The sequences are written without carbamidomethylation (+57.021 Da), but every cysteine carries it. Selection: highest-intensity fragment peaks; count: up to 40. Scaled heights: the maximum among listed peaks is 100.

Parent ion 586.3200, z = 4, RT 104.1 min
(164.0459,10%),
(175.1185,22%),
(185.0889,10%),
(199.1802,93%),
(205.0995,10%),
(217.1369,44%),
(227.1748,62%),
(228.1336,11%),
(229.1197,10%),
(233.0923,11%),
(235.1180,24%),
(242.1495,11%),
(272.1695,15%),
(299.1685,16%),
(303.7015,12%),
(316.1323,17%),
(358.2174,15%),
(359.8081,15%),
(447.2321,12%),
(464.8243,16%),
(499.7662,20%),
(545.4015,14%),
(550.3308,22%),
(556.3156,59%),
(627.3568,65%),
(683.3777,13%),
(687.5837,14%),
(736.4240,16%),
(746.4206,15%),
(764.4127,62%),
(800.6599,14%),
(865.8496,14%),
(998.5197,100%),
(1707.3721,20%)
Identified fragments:
175.1185  y1
272.1695  y2
556.3156  y5
627.3568  y6
764.4127  y7
998.5197  y9
499.7662  y9²⁺
227.1748  b2
358.2174  b3
199.1802  a2
228.1336  internal-LN
235.1180  internal-PH
242.1495  internal-LQ
299.1685  internal-NAL
Candidate: LLMLQNALTTMLPHHAGLNPR as its M+1 isotope, probability 70%; or LLMLQN(deam)ALTTMLPHHAGLNPR, probability 10%; or LLMLQ(deam)NALTTMLPHHAGLNPR, probability 5%

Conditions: The sample was obtained from Homo sapiens. The sample: material: cultured cells; fraction: HILIC fraction 11. The protein sample was treated with trypsin for digestion. Tandem mass spectra were obtained by HCD.